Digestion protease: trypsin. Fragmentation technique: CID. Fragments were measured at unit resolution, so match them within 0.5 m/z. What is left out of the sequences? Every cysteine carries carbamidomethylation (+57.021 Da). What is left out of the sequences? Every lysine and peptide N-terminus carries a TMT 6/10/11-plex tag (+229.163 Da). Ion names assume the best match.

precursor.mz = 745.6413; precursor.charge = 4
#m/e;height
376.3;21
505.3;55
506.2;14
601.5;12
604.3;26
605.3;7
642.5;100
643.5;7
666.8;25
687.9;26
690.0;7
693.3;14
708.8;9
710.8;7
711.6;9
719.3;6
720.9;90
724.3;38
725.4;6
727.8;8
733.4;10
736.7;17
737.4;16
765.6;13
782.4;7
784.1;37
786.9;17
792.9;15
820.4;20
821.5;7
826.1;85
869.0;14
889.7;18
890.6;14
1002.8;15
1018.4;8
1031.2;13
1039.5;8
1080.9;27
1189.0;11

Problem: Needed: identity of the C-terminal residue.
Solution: Lysine, symbol K.

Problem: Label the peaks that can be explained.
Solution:
m/z 376.3: y1
m/z 505.3: y2
m/z 506.2: y2 M+1
m/z 601.5: y9++
m/z 604.3: y3
m/z 605.3: y3 M+1
m/z 642.5: b9++
m/z 719.3: b11++
m/z 733.4: y4
m/z 782.4: b5-NH3
m/z 784.1: b12++
m/z 820.4: y5
m/z 821.5: y5 M+1
m/z 1002.8: b16++
m/z 1031.2: b17++
m/z 1039.5: b7-NH3
m/z 1080.9: b18++
m/z 1189.0: b20++

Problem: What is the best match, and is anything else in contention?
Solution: LEGNRQEQVPGEPDPQGVSEVEK
Match confidence: secure, 99%

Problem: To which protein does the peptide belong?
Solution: Opioid growth factor receptor (Ogfr, Q99PG2), residues 370 to 392.